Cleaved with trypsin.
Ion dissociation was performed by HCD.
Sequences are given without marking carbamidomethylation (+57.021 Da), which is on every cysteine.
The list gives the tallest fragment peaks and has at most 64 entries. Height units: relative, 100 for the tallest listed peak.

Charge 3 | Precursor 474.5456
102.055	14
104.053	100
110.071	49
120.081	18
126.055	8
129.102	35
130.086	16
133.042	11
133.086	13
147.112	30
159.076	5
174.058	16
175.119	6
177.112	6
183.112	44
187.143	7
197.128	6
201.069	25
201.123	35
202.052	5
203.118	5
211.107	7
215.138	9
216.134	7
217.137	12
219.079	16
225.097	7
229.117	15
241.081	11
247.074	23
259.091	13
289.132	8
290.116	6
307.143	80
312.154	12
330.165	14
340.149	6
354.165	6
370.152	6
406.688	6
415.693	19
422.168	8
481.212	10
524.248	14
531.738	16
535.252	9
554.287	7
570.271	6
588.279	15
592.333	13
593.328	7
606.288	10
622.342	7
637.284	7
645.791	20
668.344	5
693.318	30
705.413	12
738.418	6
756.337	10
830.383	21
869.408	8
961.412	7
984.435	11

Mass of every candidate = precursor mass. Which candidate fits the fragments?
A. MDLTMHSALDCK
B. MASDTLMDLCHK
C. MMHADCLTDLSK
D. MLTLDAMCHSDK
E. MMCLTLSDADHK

MDLTMHSALDCK, option A. Count the b and y ions that match: 14 for A, 3 for B, 2 for C, 2 for D and 2 for E.

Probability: 0.99
Marked peaks: {"Imm-M": 104.05, "Imm-H": 110.07, "y1-H2O": 129.10, "y1-NH3": 130.09, "Imm-C(cam)": 133.04, "y1": 147.11, "int SA": 159.08, "int LT-CO": 187.14, "int LT-H2O": 197.13, "int DL-CO": 201.12, "int LT": 215.14, "a2": 219.08, "int HS": 225.10, "int DL": 229.12, "b2": 247.07, "y2-H2O": 289.13, "y2-NH3": 290.12, "y2": 307.14, "int DLT-H2O": 312.15, "int DLT": 330.17, "int TMH": 370.15, "y7-H2O 2+": 406.69, "y7 2+": 415.69, "y3": 422.17, "y8 2+": 481.21, "y9 2+": 531.74, "y4": 535.25, "y10 2+": 588.28, "y5": 606.29, "y11-NH3 2+": 637.28, "y11 2+": 645.79, "y6": 693.32, "y7": 830.38, "y8": 961.41}